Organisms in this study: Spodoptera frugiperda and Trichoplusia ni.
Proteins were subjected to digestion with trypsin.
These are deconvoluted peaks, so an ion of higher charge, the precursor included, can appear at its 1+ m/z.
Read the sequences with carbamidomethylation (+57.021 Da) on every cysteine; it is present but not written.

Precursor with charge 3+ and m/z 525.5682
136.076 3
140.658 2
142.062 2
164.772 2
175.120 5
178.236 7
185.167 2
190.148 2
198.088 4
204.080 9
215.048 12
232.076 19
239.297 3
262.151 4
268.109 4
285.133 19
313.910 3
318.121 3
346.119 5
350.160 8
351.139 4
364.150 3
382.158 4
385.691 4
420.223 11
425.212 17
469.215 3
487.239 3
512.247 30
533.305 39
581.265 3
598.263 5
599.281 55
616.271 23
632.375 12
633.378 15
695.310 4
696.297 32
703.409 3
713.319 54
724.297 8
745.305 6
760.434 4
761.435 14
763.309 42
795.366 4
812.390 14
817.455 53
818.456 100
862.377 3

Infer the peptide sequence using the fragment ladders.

The precursor, m/z 525.5682 with charge state 3+, has neutral mass 1573.683 Da.

y series, read from the C-terminus, beginning at water plus a proton (19.018):
y1 175.120: +156.102 = R
y2 262.151: +87.031 = S
y3 425.212: +163.061 = Y
y4 512.247: +87.035 = S
y5 599.281: +87.034 = S
y6 713.319: +114.038 = N
y7 812.390: +99.071 = V
Intact peptide (MH+) less the final y ion: 762.30 = a gap (residues unknown)

b ladder, read from the N-terminal end, beginning with a proton (1.007):
b2 285.133: +284.126 = a gap consistent with F + H
b 616.271: +331.138 = a gap (residues unknown)
b 763.309: +147.038 = M(+15.99)
b 862.377: +99.068 = V

From these steps alone: (284.126 Da)(331.138 Da)M(+15.99)VNSSYSR.

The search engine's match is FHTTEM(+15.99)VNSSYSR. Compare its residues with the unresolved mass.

FH weighs 284.127, for the gap of 284.126.
TTE weighs 331.138, for the gap of 331.138.
The peptide's calculated mass is 1573.683 Da.

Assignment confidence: 99%
Fragment ions:
y1	175.120
y2	262.151
y3	425.212
y4	512.247
y5	599.281
y6	713.319
y7	812.390
b2	285.133
b5	616.271
b6	763.309
b6^2	382.158
b7	862.377
y5-H2O	581.265
y6-H2O	695.310
y6-NH3	696.297
y7-NH3	795.366
b4-H2O	469.215
b5-H2O	598.263
b6-H2O	745.305
Imm-Y	136.076